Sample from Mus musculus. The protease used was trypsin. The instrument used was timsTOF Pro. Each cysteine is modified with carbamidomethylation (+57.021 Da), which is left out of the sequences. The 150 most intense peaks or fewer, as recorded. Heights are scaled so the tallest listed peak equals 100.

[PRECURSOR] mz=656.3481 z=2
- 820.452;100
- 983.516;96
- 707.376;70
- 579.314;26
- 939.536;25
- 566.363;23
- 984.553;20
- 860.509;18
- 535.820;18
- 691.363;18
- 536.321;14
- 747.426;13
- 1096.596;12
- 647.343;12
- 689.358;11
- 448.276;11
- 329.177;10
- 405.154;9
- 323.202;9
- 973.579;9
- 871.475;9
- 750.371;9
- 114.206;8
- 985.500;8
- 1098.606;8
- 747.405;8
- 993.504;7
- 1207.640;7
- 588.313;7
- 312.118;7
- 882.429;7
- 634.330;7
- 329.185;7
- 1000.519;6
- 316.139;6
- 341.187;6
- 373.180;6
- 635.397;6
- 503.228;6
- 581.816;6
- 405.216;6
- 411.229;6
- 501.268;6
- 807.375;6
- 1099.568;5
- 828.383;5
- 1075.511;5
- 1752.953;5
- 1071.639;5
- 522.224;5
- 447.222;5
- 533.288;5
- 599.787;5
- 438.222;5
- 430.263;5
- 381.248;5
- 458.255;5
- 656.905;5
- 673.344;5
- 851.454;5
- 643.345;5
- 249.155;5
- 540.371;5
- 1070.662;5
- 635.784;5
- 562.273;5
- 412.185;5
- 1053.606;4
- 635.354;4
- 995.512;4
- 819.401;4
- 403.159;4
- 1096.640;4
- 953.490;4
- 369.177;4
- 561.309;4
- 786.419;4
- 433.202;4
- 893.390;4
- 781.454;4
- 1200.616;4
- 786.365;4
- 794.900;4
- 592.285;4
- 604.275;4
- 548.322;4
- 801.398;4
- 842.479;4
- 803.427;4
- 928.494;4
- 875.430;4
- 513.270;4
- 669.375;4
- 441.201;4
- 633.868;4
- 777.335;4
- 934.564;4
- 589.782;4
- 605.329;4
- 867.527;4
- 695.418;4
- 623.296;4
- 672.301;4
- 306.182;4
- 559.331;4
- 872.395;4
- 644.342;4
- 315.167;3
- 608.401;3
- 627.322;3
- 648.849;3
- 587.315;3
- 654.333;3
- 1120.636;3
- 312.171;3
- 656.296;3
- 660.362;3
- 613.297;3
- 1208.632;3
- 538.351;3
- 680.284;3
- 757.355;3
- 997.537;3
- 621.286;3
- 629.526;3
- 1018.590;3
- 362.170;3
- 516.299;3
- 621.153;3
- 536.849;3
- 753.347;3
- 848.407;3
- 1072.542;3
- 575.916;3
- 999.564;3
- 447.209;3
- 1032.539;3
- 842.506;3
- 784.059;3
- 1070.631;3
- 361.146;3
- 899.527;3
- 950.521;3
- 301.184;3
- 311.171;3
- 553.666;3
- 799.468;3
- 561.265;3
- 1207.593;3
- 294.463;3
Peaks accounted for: y(4) (448.276), y(5) (579.314), y(6) (707.376), y(7) (820.452), y(8) (983.516), y(9) (1096.596), b(3) (329.185), b(5) (605.329), y(4)-H2O (430.263), y(5)-H2O (561.309), y(6)-H2O (689.358), y(7)-NH3 (803.427), b(3)-H2O (311.171), b(5)-H2O (587.315), b(5)-NH3 (588.313), a(3) (301.184), parent-H2O++ (647.343)
Rank 1: NTLYLQMTSLK (99%)
PTMs: none | Molecular formula: C58H98N14O18S | Monoisotopic mass: 1310.6904 Da | Bonds covered: 6 of 10 | From protein: Immunoglobulin heavy variable 5-12-4 (Ighv5-12-4, A0A0A6YWG4) | Species: Mus musculus | Precursor neutral mass: 1310.682 Da | Order not fixed by the main ion series: N1-T2, T8-K11